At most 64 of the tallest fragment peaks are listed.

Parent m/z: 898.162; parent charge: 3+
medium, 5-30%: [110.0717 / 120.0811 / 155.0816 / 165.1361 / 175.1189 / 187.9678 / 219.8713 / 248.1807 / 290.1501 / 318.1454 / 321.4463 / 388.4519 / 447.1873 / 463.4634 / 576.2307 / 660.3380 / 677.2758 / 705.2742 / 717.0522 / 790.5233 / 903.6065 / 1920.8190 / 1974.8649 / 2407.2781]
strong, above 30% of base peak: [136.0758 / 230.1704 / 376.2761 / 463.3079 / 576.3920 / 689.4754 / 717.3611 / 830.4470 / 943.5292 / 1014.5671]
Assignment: (+229.16)-EVSDGIIAPGYEEEALTILSK(+229.16)
Match confidence: almost certain
Intensity explained: 78%
Bonds covered: 11 of 20
Protein match: Bifunctional purine biosynthesis protein ATIC (ATIC, P31939)
Location: 336-356
Fragment assignments: y_1 +K(+229.16) (376.2761); y_2 +S (463.3079); y_3 +L (576.3920); y_4 +I (689.4754); y_5 +T (790.5233); y_6 +L (903.6065); b_4 (660.3380); b_5 +G (717.3611); b_6 +I (830.4470); b_7 +I (943.5292); b_8 +A (1014.5671); internal PG (155.0816); internal PGY (318.1454); internal PGYE (447.1873); internal PGYEE (576.2307); internal PGYEEE (705.2742); immonium Y (136.0758); intact tag (230.1704)

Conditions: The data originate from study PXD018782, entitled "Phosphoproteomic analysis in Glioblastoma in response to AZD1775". The sample under study is from Homo sapiens. Proteolysis: trypsin. The method of fragmentation was HCD.